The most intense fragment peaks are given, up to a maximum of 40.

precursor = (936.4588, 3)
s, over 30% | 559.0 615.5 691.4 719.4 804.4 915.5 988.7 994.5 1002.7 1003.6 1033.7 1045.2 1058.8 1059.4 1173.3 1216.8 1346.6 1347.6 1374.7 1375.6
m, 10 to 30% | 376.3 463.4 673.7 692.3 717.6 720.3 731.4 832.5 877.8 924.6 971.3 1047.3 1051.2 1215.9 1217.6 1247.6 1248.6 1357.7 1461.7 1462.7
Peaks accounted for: no ion series assigned
First choice: unassigned
Observed mass: 2806.355 Da

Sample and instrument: The sample material stems from Mus musculus. Protein cleavage by trypsin. Fragmentation: CID; instrument: LTQ Orbitrap Velos. Fragment tolerance: 0.5 m/z.